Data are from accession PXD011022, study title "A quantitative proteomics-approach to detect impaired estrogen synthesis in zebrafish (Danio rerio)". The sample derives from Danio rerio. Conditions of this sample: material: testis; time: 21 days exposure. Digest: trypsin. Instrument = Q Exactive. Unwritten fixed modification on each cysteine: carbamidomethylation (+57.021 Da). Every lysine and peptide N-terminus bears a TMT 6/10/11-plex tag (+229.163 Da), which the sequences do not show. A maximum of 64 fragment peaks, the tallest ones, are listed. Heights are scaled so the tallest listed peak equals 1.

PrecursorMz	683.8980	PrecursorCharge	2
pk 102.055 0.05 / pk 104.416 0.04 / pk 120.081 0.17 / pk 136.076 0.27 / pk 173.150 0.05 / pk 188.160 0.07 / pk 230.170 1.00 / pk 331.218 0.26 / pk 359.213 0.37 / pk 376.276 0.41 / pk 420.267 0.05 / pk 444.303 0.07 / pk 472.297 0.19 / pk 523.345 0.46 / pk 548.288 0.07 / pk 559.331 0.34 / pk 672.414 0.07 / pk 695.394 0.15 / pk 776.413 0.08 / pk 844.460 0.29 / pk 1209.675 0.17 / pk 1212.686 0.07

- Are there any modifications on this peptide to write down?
  No, there is none to report.

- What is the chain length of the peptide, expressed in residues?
  8 residues.

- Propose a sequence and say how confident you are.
  EISLGDFK
Certainty: 0.99
Other possibilities: none

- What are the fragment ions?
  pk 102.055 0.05 Imm-E / pk 104.416 0.04 ? / pk 120.081 0.17 Imm-F / pk 136.076 0.27 ? / pk 173.150 0.05 ? / pk 188.160 0.07 ? / pk 230.170 1.00 whole tag / pk 331.218 0.26 a1 / pk 359.213 0.37 b1 / pk 376.276 0.41 y1 / pk 420.267 0.05 ? / pk 444.303 0.07 a2 / pk 472.297 0.19 b2 / pk 523.345 0.46 y2 / pk 548.288 0.07 ? / pk 559.331 0.34 b3 / pk 672.414 0.07 b4 / pk 695.394 0.15 y4 / pk 776.413 0.08 ? / pk 844.460 0.29 b6 / pk 1209.675 0.17 ? / pk 1212.686 0.07 ?

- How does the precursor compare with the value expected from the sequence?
  The expected m/z is 683.9028, making the error -7.0 ppm.

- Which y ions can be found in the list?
  y1, y2 and y4.

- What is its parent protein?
  Thioredoxin-dependent peroxide reductase, mitochondrial (prdx3, Q5BJB9), residues 79 to 86.

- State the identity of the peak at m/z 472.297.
  That peak, m/z 472.297, is b2: the first 2 residues (EI), charge 1+.